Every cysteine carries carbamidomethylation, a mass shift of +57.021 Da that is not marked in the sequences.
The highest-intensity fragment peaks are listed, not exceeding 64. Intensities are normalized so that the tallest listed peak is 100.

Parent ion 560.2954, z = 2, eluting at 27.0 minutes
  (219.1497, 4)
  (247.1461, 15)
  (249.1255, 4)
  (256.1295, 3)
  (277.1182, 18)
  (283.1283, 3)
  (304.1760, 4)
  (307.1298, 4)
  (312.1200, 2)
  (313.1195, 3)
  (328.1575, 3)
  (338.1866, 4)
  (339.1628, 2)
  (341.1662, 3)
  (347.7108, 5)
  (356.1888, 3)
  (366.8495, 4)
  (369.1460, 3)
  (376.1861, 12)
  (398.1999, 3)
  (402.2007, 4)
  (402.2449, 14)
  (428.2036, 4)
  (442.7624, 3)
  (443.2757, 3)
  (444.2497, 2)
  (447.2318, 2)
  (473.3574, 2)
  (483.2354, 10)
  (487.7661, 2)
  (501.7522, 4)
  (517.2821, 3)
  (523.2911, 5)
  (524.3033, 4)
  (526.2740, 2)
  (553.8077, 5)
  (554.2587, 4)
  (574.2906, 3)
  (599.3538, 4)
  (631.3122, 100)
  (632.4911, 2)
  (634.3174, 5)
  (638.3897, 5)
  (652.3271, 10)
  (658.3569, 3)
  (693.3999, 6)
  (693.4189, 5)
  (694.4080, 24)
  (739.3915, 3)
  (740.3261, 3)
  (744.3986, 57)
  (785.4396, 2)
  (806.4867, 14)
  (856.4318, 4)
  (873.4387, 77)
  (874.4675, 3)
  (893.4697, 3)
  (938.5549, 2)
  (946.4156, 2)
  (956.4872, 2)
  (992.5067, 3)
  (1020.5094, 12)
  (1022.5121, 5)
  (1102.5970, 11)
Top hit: VFEIGGDVQR (99%)
Modified residues: none
Calculated mass: 1118.5720 Da
Error: +3.8 ppm
Matched intensity: 58%
Specificity: one end was not made by the enzyme
Order taken from the database: G6-D7, V8-R10
Peak assignments: 402.24 y3, 574.29 y5, 631.31 y6, 744.40 y7, 873.44 y8, 1020.51 y9, 247.15 b2, 376.19 b3, 501.75 y9-H2O++, 219.15 a2, 277.12 int. FE

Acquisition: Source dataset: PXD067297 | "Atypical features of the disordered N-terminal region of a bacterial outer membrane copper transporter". This sample is of Caulobacter vibrioides NA1000 origin. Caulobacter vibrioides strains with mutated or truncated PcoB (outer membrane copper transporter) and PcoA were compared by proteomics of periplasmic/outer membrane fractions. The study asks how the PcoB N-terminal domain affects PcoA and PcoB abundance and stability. Conditions of this sample: strain: NA1000; medium: PYE. The enzyme used for digestion was trypsin. MS used: timsTOF Pro.